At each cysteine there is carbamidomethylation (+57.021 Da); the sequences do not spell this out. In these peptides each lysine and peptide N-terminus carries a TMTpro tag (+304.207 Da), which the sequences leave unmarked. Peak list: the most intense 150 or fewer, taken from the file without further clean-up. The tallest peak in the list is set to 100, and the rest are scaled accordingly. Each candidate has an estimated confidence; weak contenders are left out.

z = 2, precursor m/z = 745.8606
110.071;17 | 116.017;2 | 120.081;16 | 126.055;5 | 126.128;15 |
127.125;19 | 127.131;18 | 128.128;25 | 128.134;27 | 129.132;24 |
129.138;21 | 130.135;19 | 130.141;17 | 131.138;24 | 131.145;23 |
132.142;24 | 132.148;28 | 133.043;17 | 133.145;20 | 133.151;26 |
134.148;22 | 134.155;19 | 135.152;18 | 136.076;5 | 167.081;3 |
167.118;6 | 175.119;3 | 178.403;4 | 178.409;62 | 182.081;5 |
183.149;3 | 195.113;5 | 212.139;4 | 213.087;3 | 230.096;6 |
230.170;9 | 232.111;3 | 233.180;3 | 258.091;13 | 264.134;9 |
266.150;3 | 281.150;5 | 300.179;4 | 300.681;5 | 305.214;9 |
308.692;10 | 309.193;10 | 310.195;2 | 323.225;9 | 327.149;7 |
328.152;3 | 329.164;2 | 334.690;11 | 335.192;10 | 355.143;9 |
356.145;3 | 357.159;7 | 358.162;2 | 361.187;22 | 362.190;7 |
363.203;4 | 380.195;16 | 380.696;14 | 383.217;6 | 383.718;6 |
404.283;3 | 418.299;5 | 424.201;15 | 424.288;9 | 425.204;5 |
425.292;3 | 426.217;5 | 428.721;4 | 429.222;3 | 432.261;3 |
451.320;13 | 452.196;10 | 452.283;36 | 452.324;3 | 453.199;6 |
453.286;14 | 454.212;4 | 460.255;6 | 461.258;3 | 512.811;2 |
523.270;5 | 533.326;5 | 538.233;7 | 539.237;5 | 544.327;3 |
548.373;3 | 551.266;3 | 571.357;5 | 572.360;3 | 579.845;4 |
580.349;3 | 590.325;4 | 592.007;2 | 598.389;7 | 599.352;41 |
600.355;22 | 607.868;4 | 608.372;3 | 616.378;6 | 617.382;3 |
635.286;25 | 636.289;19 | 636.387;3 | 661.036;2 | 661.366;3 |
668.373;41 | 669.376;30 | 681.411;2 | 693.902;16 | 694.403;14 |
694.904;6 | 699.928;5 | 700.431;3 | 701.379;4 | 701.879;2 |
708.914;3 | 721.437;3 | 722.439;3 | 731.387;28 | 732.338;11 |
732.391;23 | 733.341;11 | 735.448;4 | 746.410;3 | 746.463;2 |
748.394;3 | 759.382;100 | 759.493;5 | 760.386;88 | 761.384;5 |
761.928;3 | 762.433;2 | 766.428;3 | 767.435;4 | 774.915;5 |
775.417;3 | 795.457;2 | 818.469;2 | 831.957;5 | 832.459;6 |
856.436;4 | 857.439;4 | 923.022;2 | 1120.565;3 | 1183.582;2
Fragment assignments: y1 +Y = 182.08; y2 +V = 281.15; y4 +PC = 538.23; y5 +P = 635.29; y6 +P = 732.34; b1 +F = 452.28; b2 +F = 599.35; b3 +C = 759.38; b4 +P = 856.44; a1 = 424.29; a2 = 571.36; a3 = 731.39; int. CPP = 355.14; int. PCV = 357.16; int. CPPP = 452.20; int. PPCV = 454.21; int. PPPCV = 551.27; imm F = 120.08; imm C(cam) = 133.04; imm Y = 136.08; intact tag = 305.21; tag reporter = 126.13; tag reporter = 127.13; tag reporter = 127.13; tag reporter = 128.13; tag reporter = 128.13; tag reporter = 129.13; tag reporter = 129.14; tag reporter = 130.14; tag reporter = 130.14; tag reporter = 131.14; tag reporter = 131.15; tag reporter = 132.14; tag reporter = 132.15; tag reporter = 133.15; tag reporter = 133.15; tag reporter = 134.15; tag reporter = 134.16; tag reporter = 135.15; int. CPP isotope = 356.15; int. PCV isotope = 358.16; a1 isotope = 425.29; int. CPPP isotope = 453.20; b1 isotope = 453.29; y4 isotope = 539.24; a2 isotope = 572.36; b2 isotope = 600.36; y5 isotope = 636.29; a3 isotope = 732.39; b3 isotope = 760.39; b3 2nd isotope = 761.38
Candidates:
  FFCPPPCVY [99%]
Molecular formula: C65[13C]7H100N12[15N]2O16S2
Intensity explained: 59%
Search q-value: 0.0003
Neutral mass: 1489.707 Da
Peptide ends: one end was not made by the enzyme
Residues whose order the peaks leave open: P6-C7

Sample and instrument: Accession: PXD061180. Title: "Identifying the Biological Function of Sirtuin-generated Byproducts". Sampled organism(s): Homo sapiens. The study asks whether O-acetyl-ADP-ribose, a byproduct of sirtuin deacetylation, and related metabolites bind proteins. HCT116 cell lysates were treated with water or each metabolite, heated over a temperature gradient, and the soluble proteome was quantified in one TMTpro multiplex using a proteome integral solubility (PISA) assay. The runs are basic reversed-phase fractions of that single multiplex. Recorded for this sample: strain: HCT116; material: cell lysate; extract: soluble fraction after 48-58 °C heat gradient; multiplexed treatments: water control, O-acetyl-ADP-ribose, ADP-ribose, nicotinamide, NAD, AMP (1 mM each). Peptides were generated by digestion with trypsin. Data were collected with HCD fragmentation on Orbitrap Fusion Lumos.